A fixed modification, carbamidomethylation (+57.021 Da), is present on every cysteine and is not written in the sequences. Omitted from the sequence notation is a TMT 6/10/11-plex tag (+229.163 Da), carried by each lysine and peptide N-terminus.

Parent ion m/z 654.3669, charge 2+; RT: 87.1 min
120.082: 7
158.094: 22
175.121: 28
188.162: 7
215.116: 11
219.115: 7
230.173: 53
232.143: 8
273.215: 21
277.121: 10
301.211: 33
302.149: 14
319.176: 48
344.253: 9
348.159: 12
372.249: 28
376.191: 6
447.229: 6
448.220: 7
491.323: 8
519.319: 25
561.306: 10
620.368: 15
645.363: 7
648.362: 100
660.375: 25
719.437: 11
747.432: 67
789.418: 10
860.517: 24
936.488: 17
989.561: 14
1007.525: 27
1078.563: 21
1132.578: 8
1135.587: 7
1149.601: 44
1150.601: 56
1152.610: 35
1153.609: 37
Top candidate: AAFEVLESGR, very strong, 99%
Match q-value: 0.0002
Protein match: Valine--tRNA ligase (valS, B8FVG4)
Position in protein: 761-770
Taxon: Desulfitobacterium hafniense
Measured neutral mass: 1306.719 Da
What each peak is:
b4	648.362
b5	747.432
cleaved tag	230.173
y3	319.176
b1	301.211
b2	372.249
y1	175.121
y9	1007.525
b3	519.319
y6	660.375
b6	860.517
y1-NH3	158.094
a1	273.215
y8	936.488
a4	620.368
b7	989.561
y3-NH3	302.149
AFE internal	348.159
a5	719.437
y2-NH3	215.116
FE internal	277.121
y5	561.306
y7	789.418
a2	344.253
y2	232.143
a3	491.323
imm(F)	120.082
AF internal	219.115
y4	448.220
precursor-H2O 2+	645.363
FEV internal	376.191
AFEV internal	447.229

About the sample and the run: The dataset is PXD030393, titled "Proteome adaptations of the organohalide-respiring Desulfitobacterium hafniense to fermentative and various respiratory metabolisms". Taxonomy: Desulfitobacterium hafniense DCB-2. Conditions of this sample: strain: DCB-2; material: cells; extract: OFF-Gel peptide fraction; fraction: 02. Protein digestion was performed with trypsin. The instrument in this experiment was Orbitrap Fusion Lumos; ions were fragmented by HCD.